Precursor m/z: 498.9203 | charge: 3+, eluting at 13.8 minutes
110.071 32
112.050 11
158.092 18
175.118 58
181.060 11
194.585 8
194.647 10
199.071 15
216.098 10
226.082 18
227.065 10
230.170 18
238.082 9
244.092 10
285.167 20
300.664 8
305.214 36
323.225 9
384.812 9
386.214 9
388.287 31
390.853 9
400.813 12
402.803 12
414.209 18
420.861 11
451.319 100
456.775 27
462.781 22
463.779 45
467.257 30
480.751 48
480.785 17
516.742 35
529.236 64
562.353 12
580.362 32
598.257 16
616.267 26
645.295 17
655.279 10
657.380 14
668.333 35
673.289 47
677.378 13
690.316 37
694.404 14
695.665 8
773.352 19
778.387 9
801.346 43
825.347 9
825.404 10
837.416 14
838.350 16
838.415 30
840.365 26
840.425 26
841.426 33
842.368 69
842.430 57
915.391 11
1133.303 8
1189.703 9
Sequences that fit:
#1 RQEDSGQNEK(tmtpro) [99%]
Modified residues: a TMTpro tag on K10
Formula: C53[13C]7H100N18[15N]2O24
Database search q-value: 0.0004
From protein: Coilin (Coil, Q5SU73)
Protein positions: 135-144
Protein's organism: Mus musculus
Measured neutral mass: 1493.739 Da
Residues the ladder does not order: R1-Q2
Annotated peaks:
285.17 → b(2)
305.21 → cleaved tag
386.21 → a(3)
414.21 → b(3)
451.32 → y(1)
529.24 → b(4)
562.35 → y(2)-H2O
580.36 → y(2)
598.26 → b(5)-H2O
616.27 → b(5)
645.30 → a(6)
655.28 → b(6)-H2O
673.29 → b(6)
677.38 → y(3)-NH3
694.40 → y(3)
773.35 → a(7)
801.35 → b(7)
915.39 → b(8)

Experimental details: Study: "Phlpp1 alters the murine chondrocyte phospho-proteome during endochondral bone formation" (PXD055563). Species sampled: Mus musculus. Experimental condition: material: chondrocytes; extract: total protein (unenriched); fraction: 02. Cleaved with trypsin. Instrument | Orbitrap Fusion Lumos.